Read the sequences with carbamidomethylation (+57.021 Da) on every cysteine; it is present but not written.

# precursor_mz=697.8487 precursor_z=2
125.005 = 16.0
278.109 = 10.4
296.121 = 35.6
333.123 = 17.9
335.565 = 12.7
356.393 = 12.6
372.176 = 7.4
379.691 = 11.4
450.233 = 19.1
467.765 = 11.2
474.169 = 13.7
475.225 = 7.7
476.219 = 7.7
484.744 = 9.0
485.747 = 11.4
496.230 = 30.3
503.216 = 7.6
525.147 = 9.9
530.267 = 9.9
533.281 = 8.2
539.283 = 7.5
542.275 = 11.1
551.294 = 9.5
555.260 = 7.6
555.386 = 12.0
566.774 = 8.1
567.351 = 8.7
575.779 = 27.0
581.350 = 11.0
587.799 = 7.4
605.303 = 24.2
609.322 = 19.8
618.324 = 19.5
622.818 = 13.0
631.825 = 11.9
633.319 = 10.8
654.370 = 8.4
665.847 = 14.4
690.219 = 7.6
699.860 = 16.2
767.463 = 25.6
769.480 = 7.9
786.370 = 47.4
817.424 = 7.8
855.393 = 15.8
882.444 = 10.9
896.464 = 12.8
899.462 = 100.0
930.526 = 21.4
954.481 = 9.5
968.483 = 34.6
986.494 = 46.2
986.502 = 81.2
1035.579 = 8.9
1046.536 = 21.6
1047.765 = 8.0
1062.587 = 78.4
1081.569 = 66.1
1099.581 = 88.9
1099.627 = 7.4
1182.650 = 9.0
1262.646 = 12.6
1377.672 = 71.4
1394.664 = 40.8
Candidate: ANM[Oxidation]PDKIISLYN
Est. probability: 0.99
Elemental formula: C61H99N15O20S | Theoretical neutral mass: 1393.6912 Da | Precursor mass error: -6.0 ppm | Neutral mass: 1393.683 Da | Order not shown by the fragments: A1-N2, P4-I7
Peaks accounted for:
125.005 = 16.0 <none>
278.109 = 10.4 <none>
296.121 = 35.6 <y2>
333.123 = 17.9 <b3>
335.565 = 12.7 <none>
356.393 = 12.6 <none>
372.176 = 7.4 <none>
379.691 = 11.4 <none>
450.233 = 19.1 <b8++>
467.765 = 11.2 <none>
474.169 = 13.7 <none>
475.225 = 7.7 <none>
476.219 = 7.7 <none>
484.744 = 9.0 <b9-H2O++>
485.747 = 11.4 <none>
496.230 = 30.3 <none>
503.216 = 7.6 <none>
525.147 = 9.9 <none>
530.267 = 9.9 <none>
533.281 = 8.2 <none>
539.283 = 7.5 <none>
542.275 = 11.1 <none>
551.294 = 9.5 <none>
555.260 = 7.6 <none>
555.386 = 12.0 <none>
566.774 = 8.1 <none>
567.351 = 8.7 <internal-PDKII>
575.779 = 27.0 <none>
581.350 = 11.0 <none>
587.799 = 7.4 <none>
605.303 = 24.2 <y10++>
609.322 = 19.8 <y5>
618.324 = 19.5 <none>
622.818 = 13.0 <b11-H2O++>
631.825 = 11.9 <b11++>
633.319 = 10.8 <none>
654.370 = 8.4 <none>
665.847 = 14.4 <prec-CH4SO++>
690.219 = 7.6 <none>
699.860 = 16.2 <none>
767.463 = 25.6 <none>
769.480 = 7.9 <none>
786.370 = 47.4 <b7>
817.424 = 7.8 <none>
855.393 = 15.8 <none>
882.444 = 10.9 <b8-NH3>
896.464 = 12.8 <none>
899.462 = 100.0 <b8>
930.526 = 21.4 <none>
954.481 = 9.5 <none>
968.483 = 34.6 <b9-H2O>
986.494 = 46.2 <b9>
986.502 = 81.2 <none>
1035.579 = 8.9 <b10-CH4SO>
1046.536 = 21.6 <none>
1047.765 = 8.0 <none>
1062.587 = 78.4 <y9>
1081.569 = 66.1 <b10-H2O>
1099.581 = 88.9 <b10>
1099.627 = 7.4 <none>
1182.650 = 9.0 <none>
1262.646 = 12.6 <b11>
1377.672 = 71.4 <none>
1394.664 = 40.8 <none>

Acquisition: Digestion: trypsin. The spectra come from timsTOF Pro, and fragmentation was by CID.